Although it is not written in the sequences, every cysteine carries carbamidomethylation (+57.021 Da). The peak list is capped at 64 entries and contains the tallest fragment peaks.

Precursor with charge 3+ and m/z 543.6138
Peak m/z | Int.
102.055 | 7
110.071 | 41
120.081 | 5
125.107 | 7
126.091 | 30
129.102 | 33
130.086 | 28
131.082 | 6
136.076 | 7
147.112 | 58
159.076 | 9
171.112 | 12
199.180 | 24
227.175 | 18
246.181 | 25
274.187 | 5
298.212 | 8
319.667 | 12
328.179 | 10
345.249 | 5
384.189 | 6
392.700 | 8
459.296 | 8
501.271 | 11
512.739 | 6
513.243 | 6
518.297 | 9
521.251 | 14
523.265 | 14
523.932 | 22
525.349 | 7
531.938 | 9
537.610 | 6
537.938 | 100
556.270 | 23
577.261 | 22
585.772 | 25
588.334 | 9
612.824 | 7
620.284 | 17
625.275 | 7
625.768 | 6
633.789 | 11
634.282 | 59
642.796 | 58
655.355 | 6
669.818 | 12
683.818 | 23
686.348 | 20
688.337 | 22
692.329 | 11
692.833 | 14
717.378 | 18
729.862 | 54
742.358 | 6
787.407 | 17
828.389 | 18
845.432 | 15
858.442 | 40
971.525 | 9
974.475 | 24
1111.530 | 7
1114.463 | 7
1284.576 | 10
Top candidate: [+42.0106]-KSFLHEQEENVVK, probability 0.99
Mods: acetylation on the N-terminus | Calculated monoisotopic mass: 1627.8206 Da | Precursor error: -0.6 ppm | Matched intensity: 71% | Protein: Ras GTPase-activating-like protein IQGAP2 (IQGAP2, Q13576) | Residues: 684-696 | Stretches of unproven order: F3-L4
Peak labels: {"102.055": "immonium E", "110.071": "immonium H", "120.081": "immonium F", "129.102": "y1-H2O", "130.086": "y1-NH3", "147.112": "y1", "171.112": "b1", "246.181": "y2", "319.667": "b5-NH3++", "328.179": "b5++", "345.249": "y3", "384.189": "b6-NH3++", "392.700": "b6++", "459.296": "y4", "501.271": "b4-NH3", "512.739": "b8-NH3++", "513.243": "b8-NH3++ 13C", "518.297": "b4", "521.251": "b8++", "537.610": "precursor-H2O+++", "537.938": "precursor-NH3+++", "556.270": "y9++", "577.261": "b9-NH3++", "585.772": "b9++", "588.334": "y5", "633.789": "b10-H2O++", "634.282": "b10-NH3++", "642.796": "b10++", "655.355": "b5", "683.818": "b11-NH3++", "686.348": "y11++", "692.329": "b11++", "692.833": "b11++ 13C", "717.378": "y6", "729.862": "y12++", "845.432": "y7", "974.475": "y8", "1111.530": "y9", "1284.576": "b10"}

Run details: The origin of the sample is Homo sapiens. The digestion used trypsin. Precursors were fragmented using HCD.